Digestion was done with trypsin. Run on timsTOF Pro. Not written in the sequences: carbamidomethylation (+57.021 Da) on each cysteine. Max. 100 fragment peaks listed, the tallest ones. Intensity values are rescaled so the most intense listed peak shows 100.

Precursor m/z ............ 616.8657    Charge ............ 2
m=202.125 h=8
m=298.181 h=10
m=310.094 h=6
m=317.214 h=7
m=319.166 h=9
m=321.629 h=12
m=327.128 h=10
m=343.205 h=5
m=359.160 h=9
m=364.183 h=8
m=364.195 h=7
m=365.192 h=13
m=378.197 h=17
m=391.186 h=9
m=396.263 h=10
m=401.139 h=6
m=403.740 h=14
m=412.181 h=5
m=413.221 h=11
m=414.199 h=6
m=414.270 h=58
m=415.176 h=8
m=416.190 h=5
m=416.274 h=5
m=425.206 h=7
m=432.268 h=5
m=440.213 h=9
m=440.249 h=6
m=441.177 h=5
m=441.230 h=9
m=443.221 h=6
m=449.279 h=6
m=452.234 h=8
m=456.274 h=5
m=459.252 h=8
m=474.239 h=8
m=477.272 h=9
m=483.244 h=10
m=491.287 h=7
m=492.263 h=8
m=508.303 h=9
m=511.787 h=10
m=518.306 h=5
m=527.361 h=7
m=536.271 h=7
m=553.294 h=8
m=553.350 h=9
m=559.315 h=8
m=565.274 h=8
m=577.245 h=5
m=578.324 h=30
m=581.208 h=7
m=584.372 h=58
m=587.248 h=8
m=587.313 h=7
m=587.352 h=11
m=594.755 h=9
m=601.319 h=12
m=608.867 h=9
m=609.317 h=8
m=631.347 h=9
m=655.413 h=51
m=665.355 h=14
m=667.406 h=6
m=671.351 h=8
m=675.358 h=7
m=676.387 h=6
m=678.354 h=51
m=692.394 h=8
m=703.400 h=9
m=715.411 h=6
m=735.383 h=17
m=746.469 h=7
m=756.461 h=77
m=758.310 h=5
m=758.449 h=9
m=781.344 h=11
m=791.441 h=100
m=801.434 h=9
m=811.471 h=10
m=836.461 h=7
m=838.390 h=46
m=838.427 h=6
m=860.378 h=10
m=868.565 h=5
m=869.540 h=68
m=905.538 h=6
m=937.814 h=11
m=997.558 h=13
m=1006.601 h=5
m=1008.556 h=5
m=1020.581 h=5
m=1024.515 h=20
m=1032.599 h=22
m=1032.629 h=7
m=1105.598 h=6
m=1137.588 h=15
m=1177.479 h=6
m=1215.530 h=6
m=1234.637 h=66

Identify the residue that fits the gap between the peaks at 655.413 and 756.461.
The difference is 101.048, which corresponds to threonine (T), residue mass 101.048.

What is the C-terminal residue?
Lysine, written K.

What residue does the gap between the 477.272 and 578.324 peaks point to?
That is a gap of 101.052, so it matches threonine (T) (residue mass 101.048).

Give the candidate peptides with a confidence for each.
SLYLTAGIPIGK
Assignment confidence: very high
Other contenders: nothing close

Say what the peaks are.
317.214 (y3) | 364.183 (b3) | 414.270 (y4) | 459.252 (b4-18) | 477.272 (b4) | 491.287 (int LYLT) | 508.303 (y10-17(2+)) | 527.361 (y5) | 578.324 (b5) | 584.372 (y6) | 631.347 (b6-18) | 655.413 (y7) | 756.461 (y8) | 869.540 (y9) | 1032.599 (y10)

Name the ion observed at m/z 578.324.
m/z 578.324 is labelled b5, which refers to the first 5 residues (SLYLT), charge 1+.

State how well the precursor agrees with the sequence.
The computed m/z is 616.8661; the error is therefore -0.6 ppm.